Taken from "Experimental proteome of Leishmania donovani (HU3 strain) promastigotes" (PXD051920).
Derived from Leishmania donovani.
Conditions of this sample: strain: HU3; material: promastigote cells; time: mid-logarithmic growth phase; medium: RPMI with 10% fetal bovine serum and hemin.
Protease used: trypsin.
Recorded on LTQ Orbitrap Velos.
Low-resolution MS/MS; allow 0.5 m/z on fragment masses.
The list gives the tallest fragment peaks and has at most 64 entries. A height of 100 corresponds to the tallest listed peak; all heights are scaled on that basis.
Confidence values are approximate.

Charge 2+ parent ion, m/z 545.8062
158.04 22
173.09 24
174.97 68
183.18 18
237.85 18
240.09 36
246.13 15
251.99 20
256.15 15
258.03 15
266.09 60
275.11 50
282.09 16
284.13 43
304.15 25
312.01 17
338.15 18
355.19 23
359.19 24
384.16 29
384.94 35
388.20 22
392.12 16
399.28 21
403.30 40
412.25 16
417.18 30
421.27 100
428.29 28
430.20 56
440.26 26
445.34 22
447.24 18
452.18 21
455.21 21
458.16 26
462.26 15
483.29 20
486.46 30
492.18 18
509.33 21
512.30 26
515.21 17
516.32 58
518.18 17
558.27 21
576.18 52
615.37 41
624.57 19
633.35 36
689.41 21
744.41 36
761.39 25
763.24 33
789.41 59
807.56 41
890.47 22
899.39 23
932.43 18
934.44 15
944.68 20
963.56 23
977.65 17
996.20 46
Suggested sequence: LSEQVLHHK
Match probability: 0.99
Next best: n/a
Modifications: none
Elemental formula: C48H79N15O14
Calculated mass: 1089.5931 Da
Mass error: +4.4 ppm
Bond coverage: 5 of 8
From protein: Hypothetical_protein_conserved (CGC20_10175, A0A3S7X729)
Species: Leishmania donovani
Ions assigned: a2 = 173.09; b2-H2O = 183.18; y2-H2O = 266.09; y2 = 284.13; y3 = 421.27; b4-H2O = 440.26; b4 = 458.16; y5 = 633.35; y6 = 761.39; b7-H2O = 789.41; b7 = 807.56; y7 = 890.47